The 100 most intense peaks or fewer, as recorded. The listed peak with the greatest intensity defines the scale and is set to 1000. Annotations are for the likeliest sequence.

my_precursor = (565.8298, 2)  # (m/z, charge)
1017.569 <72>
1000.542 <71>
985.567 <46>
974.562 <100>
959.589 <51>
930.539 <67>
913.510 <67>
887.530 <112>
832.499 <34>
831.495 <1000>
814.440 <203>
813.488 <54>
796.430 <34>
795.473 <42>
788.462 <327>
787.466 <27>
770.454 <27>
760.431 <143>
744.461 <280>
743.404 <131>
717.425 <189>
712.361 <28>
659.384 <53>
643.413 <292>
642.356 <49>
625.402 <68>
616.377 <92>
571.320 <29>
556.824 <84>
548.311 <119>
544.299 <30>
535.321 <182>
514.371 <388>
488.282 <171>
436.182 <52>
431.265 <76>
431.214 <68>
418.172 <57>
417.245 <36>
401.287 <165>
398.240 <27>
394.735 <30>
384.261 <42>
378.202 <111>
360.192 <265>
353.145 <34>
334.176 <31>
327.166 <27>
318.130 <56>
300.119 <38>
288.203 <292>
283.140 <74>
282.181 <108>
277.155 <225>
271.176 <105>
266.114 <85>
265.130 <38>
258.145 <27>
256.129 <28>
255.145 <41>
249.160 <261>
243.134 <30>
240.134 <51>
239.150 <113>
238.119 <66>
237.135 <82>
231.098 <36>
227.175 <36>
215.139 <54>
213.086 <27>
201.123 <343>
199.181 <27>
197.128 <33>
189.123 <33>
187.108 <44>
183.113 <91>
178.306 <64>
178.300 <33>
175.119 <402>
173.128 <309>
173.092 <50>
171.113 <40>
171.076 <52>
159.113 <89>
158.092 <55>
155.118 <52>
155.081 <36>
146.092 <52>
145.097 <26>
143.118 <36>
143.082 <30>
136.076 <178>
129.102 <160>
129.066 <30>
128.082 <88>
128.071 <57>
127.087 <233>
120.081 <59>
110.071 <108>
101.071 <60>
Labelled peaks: none made
Sequence: no confident match

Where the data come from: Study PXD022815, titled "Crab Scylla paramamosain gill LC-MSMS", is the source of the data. Source organism: Scylla paramamosain. The protease used was trypsin. These are HCD spectra acquired on Orbitrap Fusion Lumos.